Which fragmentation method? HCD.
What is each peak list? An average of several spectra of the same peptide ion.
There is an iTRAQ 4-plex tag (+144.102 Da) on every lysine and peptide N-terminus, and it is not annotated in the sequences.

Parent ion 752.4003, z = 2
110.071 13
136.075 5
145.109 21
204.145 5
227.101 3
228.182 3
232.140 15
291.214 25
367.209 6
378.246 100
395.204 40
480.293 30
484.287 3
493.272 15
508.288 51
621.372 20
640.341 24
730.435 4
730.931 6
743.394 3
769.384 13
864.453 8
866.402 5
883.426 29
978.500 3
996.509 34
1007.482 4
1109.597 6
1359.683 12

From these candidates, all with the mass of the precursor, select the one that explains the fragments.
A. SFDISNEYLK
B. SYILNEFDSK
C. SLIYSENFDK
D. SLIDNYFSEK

Answer: B
Totals of matched b and y ions: 2 for A, 13 for B, 4 for C and 2 for D.

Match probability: 0.99
Ion assignments: imm Y = 136.075, whole tag = 145.109, a1 = 204.145, b1 = 232.140, y1 = 291.214, a2 = 367.209, y2 = 378.246, b2 = 395.204, a3 = 480.293, y3 = 493.272, b3 = 508.288, b4 = 621.372, y4 = 640.341, precursor-H2O++ = 743.394, y5 = 769.384, b6 = 864.453, y6-NH3 = 866.402, y6 = 883.426, y7-H2O = 978.500, y7 = 996.509, y8 = 1109.597